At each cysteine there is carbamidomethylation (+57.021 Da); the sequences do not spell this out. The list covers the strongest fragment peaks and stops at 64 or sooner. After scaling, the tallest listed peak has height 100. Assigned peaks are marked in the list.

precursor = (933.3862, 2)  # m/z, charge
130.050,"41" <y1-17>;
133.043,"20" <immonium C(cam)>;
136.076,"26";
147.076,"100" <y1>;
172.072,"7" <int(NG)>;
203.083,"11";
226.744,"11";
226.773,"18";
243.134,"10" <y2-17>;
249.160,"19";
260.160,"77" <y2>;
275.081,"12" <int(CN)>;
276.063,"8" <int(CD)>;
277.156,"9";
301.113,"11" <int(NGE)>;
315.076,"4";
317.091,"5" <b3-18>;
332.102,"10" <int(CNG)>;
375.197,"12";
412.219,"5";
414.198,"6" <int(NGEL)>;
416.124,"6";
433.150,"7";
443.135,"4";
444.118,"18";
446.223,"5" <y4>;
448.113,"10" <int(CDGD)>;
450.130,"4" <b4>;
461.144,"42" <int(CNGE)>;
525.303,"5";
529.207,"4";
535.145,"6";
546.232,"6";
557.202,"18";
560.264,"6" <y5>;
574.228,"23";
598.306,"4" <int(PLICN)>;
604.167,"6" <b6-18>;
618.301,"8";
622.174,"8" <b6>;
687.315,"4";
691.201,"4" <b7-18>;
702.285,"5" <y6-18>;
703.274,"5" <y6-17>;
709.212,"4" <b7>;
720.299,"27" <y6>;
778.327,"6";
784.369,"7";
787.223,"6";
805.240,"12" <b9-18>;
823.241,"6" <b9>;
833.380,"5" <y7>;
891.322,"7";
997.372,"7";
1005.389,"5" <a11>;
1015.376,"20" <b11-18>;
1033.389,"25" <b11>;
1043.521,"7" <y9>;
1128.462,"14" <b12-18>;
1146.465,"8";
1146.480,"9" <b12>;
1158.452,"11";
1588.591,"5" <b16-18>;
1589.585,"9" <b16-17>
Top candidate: SSCDGDSGGPLICNGELQ
Reliability: 99%
Modified residues: only the fixed ones; Formula: C72H116N22O32S2; Precursor error: +0.6 ppm; Share of listed intensity explained: 67%; Bond coverage: 10 of 17; Source protein: BATXSVSP6 (A0A1L8D674); Residues: 198-215; Residues whose order the peaks leave open: S1-D4, G5-D6, P10-L11, G15-E16

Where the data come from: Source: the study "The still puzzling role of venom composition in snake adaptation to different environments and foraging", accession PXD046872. Pooled venom per species (30 µg) reduced, alkylated, FASP trypsin digestion, StageTip C18 desalting; 100 ng injected in triplicate on PepMap Neo C18 nanoLC, Orbitrap Exploris 480, positive DDA top-20 HCD. Conditions of this sample: material: venom (pooled per species); extract: in-solution tryptic digest (FASP); setting: wild-caught, Amazon rainforest. The peptides come from proteins digested with trypsin. These spectra were measured on Orbitrap Exploris 480.